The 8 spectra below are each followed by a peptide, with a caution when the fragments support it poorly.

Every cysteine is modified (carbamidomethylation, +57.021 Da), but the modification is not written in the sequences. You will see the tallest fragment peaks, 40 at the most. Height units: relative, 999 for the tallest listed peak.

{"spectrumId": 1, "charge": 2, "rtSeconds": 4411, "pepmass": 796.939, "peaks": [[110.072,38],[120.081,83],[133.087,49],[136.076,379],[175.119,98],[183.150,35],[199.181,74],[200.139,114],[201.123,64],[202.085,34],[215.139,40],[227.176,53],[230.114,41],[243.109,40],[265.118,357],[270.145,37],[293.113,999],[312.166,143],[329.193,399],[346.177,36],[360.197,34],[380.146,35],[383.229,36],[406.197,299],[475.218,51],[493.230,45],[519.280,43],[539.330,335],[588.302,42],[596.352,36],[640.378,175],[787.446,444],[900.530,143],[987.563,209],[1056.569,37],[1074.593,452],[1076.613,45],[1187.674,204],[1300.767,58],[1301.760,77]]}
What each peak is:
175.119 y1 +R
329.193 y3 +PG
539.330 y5 +PI
640.378 y6 +T
787.446 y7 +F
900.530 y8 +I
987.563 y9 +S
1074.593 y10 +S
1187.674 y11 +L
1300.767 y12 +I
293.113 b2 +YE
406.197 b3 +I
519.280 b4 +L
312.166 y3-NH3
588.302 b5-H2O
265.118 a2
199.181 internal-IL-CO
201.123 internal-LS
227.176 internal-IL
346.177 internal-FTP
120.081 imm(F)
136.076 imm(Y)
1301.760 y12 iso1
Putative peptide: YEILSSIFTPIPGR
Confidence: 99%
Modified residues: none | Intensity explained: 87% | Organism: Homo sapiens | Neutral mass: 1591.863 Da

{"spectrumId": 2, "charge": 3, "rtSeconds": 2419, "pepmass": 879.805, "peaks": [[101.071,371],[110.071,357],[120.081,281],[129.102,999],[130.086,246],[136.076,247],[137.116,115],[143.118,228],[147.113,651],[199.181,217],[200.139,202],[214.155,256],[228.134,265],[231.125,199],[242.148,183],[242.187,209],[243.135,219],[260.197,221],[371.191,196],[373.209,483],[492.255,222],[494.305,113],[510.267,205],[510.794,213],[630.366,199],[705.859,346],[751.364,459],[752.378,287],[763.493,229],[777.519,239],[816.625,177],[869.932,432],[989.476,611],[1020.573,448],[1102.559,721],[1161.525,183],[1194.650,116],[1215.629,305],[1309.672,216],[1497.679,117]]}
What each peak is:
147.113 y1 +K
373.209 y3 +PE
510.267 y4 +H
1020.573 y9
510.794 y9^2
1194.650 y11 +SS
1309.672 y12 +D
242.187 b2 +KL
989.476 b9
1102.559 b10 +I
1215.629 b11 +I
129.102 y1-H2O
130.086 y1-NH3
492.255 y4-H2O
110.071 imm(H)
Putative peptide: KLSETEDSVIIIDSSPTALKHPEK
Confidence: 90%
Modified residues: none | Intensity explained: 50% | Organism: Homo sapiens | Neutral mass: 2636.393 Da

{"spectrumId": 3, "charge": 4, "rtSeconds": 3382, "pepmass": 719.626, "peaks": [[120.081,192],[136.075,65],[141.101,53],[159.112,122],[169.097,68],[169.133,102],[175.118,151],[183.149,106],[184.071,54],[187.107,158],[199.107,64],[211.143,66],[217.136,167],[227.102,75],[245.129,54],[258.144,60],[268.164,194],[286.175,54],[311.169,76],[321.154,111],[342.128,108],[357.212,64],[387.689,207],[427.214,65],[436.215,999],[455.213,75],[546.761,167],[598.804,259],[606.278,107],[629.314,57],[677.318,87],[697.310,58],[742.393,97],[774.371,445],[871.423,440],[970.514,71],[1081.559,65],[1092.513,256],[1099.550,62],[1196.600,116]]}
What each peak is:
175.118 y1 +R
606.278 y5
677.318 y6 +A
774.371 y7 +P
387.689 y7^2
871.423 y8 +P
436.215 y8^2
1081.559 y10 +PL
187.107 b2 +VS
286.175 b3 +V
357.212 b4 +A
427.214 y8-H2O^2
169.097 b2-H2O
268.164 b3-H2O
159.112 a2
183.149 internal-LP-CO
211.143 internal-LP
258.144 internal-SVA
Putative peptide: VSVAAGSEEDHKLGTLSLPLPPAQTSDR
Confidence: 90%
Modified residues: none | Intensity explained: 60% | Organism: Homo sapiens | Neutral mass: 2874.475 Da

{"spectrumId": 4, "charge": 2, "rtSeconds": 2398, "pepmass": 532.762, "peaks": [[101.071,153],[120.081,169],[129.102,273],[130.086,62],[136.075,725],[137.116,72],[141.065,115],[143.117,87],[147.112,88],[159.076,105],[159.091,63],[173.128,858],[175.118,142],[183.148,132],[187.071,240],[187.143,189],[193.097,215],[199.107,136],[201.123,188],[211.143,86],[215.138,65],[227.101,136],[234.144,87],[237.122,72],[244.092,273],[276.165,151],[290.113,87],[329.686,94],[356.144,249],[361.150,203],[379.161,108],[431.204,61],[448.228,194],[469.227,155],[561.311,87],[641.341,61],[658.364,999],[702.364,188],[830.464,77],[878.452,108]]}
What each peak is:
175.118 y1 +R
448.228 y3 +WS
561.311 y4 +I
658.364 y5 +P
329.686 y5^2
878.452 y7 +GY
187.071 b2 +AD
244.092 b3 +G
431.204 y3-NH3
641.341 y5-NH3
159.076 a2
183.148 internal-PI-CO
211.143 internal-PI
136.075 imm(Y)
159.091 imm(W)
Putative peptide: ADGYPIWSR
Confidence: 99%
Modified residues: none | Intensity explained: 45% | Organism: Homo sapiens | Neutral mass: 1063.509 Da

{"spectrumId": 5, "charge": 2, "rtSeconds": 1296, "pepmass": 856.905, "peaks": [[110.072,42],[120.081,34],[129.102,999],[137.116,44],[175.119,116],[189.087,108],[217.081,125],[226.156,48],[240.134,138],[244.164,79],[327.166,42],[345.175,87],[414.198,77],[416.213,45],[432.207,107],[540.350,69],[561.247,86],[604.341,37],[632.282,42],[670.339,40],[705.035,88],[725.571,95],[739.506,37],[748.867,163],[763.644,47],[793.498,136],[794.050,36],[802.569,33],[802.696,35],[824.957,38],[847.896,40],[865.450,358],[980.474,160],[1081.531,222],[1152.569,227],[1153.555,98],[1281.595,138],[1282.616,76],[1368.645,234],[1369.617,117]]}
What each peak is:
175.119 y1 +R
604.341 y5
865.450 y8 +GGF
980.474 y9 +D
1081.531 y10 +T
1152.569 y11 +A
1281.595 y12 +E
1368.645 y13 +S
748.867 y14^2 +K
217.081 b2 +SE
345.175 b3 +K
432.207 b4 +S
561.247 b5 +E
632.282 b6 +A
327.166 b3-H2O
414.198 b4-H2O
189.087 a2
847.896 precursor-H2O^2
416.213 internal-KSEA
120.081 imm(F)
Putative peptide: SEKSEATDGGFTSQIR
Confidence: 99%
Modified residues: none | Intensity explained: 52% | Organism: Homo sapiens | Neutral mass: 1711.795 Da

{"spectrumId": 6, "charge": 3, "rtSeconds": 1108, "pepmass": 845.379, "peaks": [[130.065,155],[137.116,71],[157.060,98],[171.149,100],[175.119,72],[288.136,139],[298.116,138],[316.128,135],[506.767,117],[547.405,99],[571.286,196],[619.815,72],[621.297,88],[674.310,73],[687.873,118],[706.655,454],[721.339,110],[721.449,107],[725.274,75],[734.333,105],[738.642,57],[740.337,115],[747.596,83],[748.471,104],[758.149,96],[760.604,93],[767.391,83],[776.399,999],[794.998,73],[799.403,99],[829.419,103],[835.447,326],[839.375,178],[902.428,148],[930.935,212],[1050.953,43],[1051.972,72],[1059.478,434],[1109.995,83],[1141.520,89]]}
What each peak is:
175.119 y1 +R
799.403 y9
506.767 y11^2 +GR
571.286 y12^2 +E
721.339 y15^2 +GQD
902.428 y18^2 +PHQ
930.935 y19^2 +G
1059.478 y21^2 +PC
706.655 y21^3
1109.995 y22^2 +T
740.337 y22^3
316.128 b2 +EW
1050.953 y21-NH3^2
298.116 b2-H2O
288.136 a2
839.375 precursor-H2O^3
Putative peptide: EWTPCGPHQGQDEGRGPAPGSGTR
Confidence: 90%
Modified residues: only the fixed ones | Intensity explained: 44% | Organism: Homo sapiens | Neutral mass: 2533.115 Da

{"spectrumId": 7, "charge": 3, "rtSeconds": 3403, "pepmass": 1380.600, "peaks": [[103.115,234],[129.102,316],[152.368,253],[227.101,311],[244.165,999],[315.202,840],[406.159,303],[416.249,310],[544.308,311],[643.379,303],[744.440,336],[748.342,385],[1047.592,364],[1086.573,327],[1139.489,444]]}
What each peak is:
244.165 y2 +PK
315.202 y3 +A
416.249 y4 +T
544.308 y5 +Q
643.379 y6 +V
1086.573 y10
406.159 b3 +EFE
748.342 b6 +VKD
129.102 y1-H2O
227.101 internal-PE
Putative peptide: EFEVKDPELEAQGDDM[Oxidation]VCDDPEAGEMTSENLVQTAPK
Confidence: 35%
Other candidates: EFEVKDPELEAQGDDMVCDDPEAGEM[Oxidation]TSENLVQTAPK (25%); another sequence or form (40%)
The peaks do not settle the modification site.
Neutral mass: 4138.778 Da

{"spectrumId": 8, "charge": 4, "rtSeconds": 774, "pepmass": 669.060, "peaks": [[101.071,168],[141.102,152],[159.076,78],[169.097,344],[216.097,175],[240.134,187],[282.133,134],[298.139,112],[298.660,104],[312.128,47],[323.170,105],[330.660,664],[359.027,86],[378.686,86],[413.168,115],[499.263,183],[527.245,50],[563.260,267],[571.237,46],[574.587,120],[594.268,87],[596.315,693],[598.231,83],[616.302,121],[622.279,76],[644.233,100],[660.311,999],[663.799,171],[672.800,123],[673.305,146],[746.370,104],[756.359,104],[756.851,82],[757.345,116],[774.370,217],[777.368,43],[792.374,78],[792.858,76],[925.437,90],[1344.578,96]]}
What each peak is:
563.260 y5
282.133 y5^2
660.311 y6 +P
330.660 y6^2
616.302 b5
774.370 b7 +GT
622.279 b12^2
1344.578 b13 +T
672.800 b13^2
756.851 b15^2 +PA
792.374 b16^2 +A
499.263 y5-CH4SO
596.315 y6-CH4SO
298.660 y6-CH4SO^2
792.858 y17-H2O^2
756.359 b7-H2O
757.345 b7-NH3
378.686 b7-H2O^2
925.437 b9-NH3
527.245 b10-H2O^2
663.799 b13-H2O^2
141.102 internal-PA-CO
159.076 internal-GT
169.097 internal-PA
216.097 internal-SQ
240.134 internal-PAA
298.139 internal-PAE
323.170 internal-QPP
413.168 internal-PAED
571.237 internal-PAEDGT
101.071 imm(Q)
673.305 b13^2 iso1
Putative peptide: RKSEDGTPAEDGTPAATGGSQPPSM[Oxidation]GR
Confidence: 90%
Modified residues: oxidation on M25 | Intensity explained: 90% | Organism: Homo sapiens | Neutral mass: 2672.211 Da

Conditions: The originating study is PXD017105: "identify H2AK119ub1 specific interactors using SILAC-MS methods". Sample from Homo sapiens. Sample details: strain: HEK293T; material: nuclear extract pull-down; extract: mononucleosome pull-down, in-gel digest; bait: H2AK119ub1 mononucleosome and unmodified H2A mononucleosome mixed. Protein cleavage by trypsin. The spectra come from Q Exactive, and fragmentation was by HCD.